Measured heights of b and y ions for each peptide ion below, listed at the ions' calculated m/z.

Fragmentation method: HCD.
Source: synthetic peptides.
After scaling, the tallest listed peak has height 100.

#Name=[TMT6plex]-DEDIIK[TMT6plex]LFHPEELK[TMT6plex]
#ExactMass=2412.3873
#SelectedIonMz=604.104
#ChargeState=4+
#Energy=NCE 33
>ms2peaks
245.184 2.00 y2²⁺
345.197 5.00 b1
376.276 35.01 y1
422.753 99.02 y5²⁺
474.240 2.00 b2
489.360 28.00 y2
491.282 5.00 y6²⁺
523.973 10.00 b9³⁺
556.324 2.00 b10³⁺
586.850 54.00 b6²⁺
589.267 23.00 b3
599.338 11.00 b11³⁺
609.050 9.00 y11³⁺
618.402 64.01 y3
642.352 10.00 b12³⁺
643.392 64.99 b7²⁺
680.047 2.00 b13³⁺
702.351 8.00 b4
716.926 100.00 b8²⁺
747.445 36.01 y4
785.456 79.00 b9²⁺
799.987 2.00 y9²⁺
815.435 4.00 b5
844.498 39.99 y5
981.557 2.00 y6
1128.625 1.00 y7
1432.845 2.00 b8
//

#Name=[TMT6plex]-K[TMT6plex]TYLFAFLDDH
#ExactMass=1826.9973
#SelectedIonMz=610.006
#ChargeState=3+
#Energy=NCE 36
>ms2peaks
156.077 100.00 y1
271.104 48.00 y2
294.218 4.00 b1²⁺
344.742 8.00 b2²⁺
386.131 18.01 y3
426.273 29.00 b3²⁺
482.815 34.01 b4²⁺
499.215 6.00 y4
556.349 49.00 b5²⁺
587.428 2.00 b1
591.868 77.00 b6²⁺
646.283 4.00 y5
665.402 29.00 b7²⁺
688.476 1.00 b2
717.320 2.00 y6
721.944 3.00 b8²⁺
779.458 15.00 b9²⁺
836.971 17.00 b10²⁺
851.539 3.00 b3
864.389 1.00 y7
964.623 4.00 b4
1111.692 3.00 b5
1182.729 3.00 b6
1329.797 1.00 b7
//

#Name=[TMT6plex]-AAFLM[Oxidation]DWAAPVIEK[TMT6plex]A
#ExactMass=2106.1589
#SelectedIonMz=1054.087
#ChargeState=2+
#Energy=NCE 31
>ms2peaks
301.207 29.00 b1
372.244 39.99 b2
447.313 25.00 y2
519.313 39.99 b3
576.355 18.99 y3
632.397 33.01 b4
689.440 17.00 y4
779.432 6.00 b5
788.508 2.00 y5
885.561 100.00 y6
894.459 28.00 b6
956.598 49.00 y7
1009.563 11.00 b14²⁺
1027.635 26.00 y8
1080.539 9.00 b7
1151.576 18.99 b8
1213.714 34.01 y9
1222.613 26.00 b9
1328.741 12.00 y10
1418.734 2.00 b11
1475.777 3.00 y11
1588.861 3.00 y12
1660.861 2.00 b13
1735.929 3.00 y13
//

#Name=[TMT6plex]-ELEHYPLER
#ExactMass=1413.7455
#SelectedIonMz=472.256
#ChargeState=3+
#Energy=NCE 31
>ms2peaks
175.119 9.00 y1
257.653 12.00 y4²⁺
304.162 2.00 y2
339.184 3.00 y5²⁺
359.213 4.00 b1
369.703 70.02 b4²⁺
407.714 3.00 y6²⁺
417.246 6.00 y3
451.234 7.00 b5²⁺
514.298 100.00 y4
556.303 1.00 b7²⁺
601.339 66.99 b3
677.362 21.00 y5
738.398 27.00 b4
814.421 2.00 y6
901.462 2.00 b5
//

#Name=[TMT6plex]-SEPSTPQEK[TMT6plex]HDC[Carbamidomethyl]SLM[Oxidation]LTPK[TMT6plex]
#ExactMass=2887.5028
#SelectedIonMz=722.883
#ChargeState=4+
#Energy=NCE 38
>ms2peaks
237.168 11.00 y2²⁺
287.692 1.00 y3²⁺
317.202 3.00 b1
376.276 28.00 y1
446.245 15.00 b2
473.328 100.00 y2
527.288 4.00 b10³⁺
565.630 8.00 b11³⁺
574.376 18.01 y3
618.973 13.00 b12³⁺
630.330 6.00 b4
647.984 18.99 b13³⁺
655.338 2.00 y9²⁺
685.679 9.00 b14³⁺
687.460 11.00 y4
720.052 1.00 y14³⁺
721.898 13.00 b9²⁺
731.377 17.00 b5
734.691 10.00 b15³⁺
790.428 6.00 b10²⁺
834.496 2.00 y5
847.941 6.00 b11²⁺
927.956 1.00 b12²⁺
971.472 2.00 b13²⁺
1028.015 3.00 b14²⁺
1085.531 2.00 b8
1101.532 1.00 b15²⁺
//

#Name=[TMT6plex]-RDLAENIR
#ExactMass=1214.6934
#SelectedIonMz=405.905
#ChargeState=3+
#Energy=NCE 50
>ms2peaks
175.119 100.00 y1
193.639 37.01 b1²⁺
251.153 85.99 b2²⁺
288.203 15.00 y2
307.695 13.00 b3²⁺
343.213 8.00 b4²⁺
386.271 7.00 b1
402.246 17.00 y3
407.735 5.00 b5²⁺
464.756 1.00 b6²⁺
501.298 12.00 b2
531.289 12.00 y4
602.326 10.00 y5
614.382 6.00 b3
685.419 4.00 b4
715.410 4.00 y6
814.462 2.00 b5
830.437 3.00 y7
//

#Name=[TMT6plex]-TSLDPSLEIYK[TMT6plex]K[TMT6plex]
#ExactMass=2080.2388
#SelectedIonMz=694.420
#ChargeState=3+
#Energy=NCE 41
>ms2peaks
331.218 14.00 b1
367.270 2.00 y2²⁺
376.276 24.00 y1
418.250 17.00 b2
448.802 6.00 y3²⁺
505.344 11.00 y4²⁺
531.334 12.00 b3
569.865 4.00 y5²⁺
626.407 5.00 y6²⁺
646.361 100.00 b4
669.924 3.00 y7²⁺
718.450 43.99 y8²⁺
733.534 10.00 y2
743.414 1.00 b5
775.963 3.00 y9²⁺
830.446 11.00 b6
876.021 3.00 y11²⁺
896.597 14.00 y3
943.530 5.00 b7
1009.681 8.00 y4
1072.572 11.00 b8
1138.724 6.00 y5
1185.656 4.00 b9
1251.808 1.00 y6
1338.840 2.00 y7
1348.720 2.00 b10
1435.892 6.00 y8
1550.919 1.00 y9
//

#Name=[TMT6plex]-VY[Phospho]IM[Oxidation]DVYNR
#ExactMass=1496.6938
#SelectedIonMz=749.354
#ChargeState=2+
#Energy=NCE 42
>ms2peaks
175.119 62.01 y1
289.162 16.00 y2
329.239 52.00 b1
452.225 16.00 y3
551.294 100.00 y4
572.268 39.99 b2
666.321 16.00 y5
685.352 28.00 b3
947.415 7.00 b5
//

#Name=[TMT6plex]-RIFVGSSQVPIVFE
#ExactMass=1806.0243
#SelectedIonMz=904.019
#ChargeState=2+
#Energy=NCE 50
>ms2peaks
148.060 52.98 y1
295.129 64.99 y2
386.271 100.00 b1
488.793 49.00 b7²⁺
499.355 14.00 b2
552.822 89.99 b8²⁺
646.424 25.00 b3
745.492 12.00 b4
802.514 20.00 b5
889.546 18.99 b6
976.578 62.99 b7
1104.636 46.00 b8
//

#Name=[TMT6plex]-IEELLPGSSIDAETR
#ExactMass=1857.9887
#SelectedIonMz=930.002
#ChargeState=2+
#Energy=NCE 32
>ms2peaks
175.119 20.00 y1
276.167 56.01 y2
343.254 36.01 b1
405.209 3.00 y3
472.297 31.01 b2
476.246 87.99 y4
516.751 1.00 y10²⁺
591.273 5.00 y5
601.339 56.01 b3
704.357 2.00 y6
714.424 77.00 b4
791.389 3.00 y7
827.508 100.00 b5
878.421 2.00 y8
924.560 1.00 b6
935.443 5.00 y9
981.582 2.00 b7
1032.496 75.00 y10
1068.614 2.00 b8
1145.580 14.00 y11
1155.646 2.00 b9
1258.664 10.00 y12
1268.730 1.00 b10
1383.757 11.00 b11
1387.706 7.00 y13
1454.794 1.00 b12
1516.749 13.00 y14
1583.837 4.00 b13
1684.884 2.00 b14
//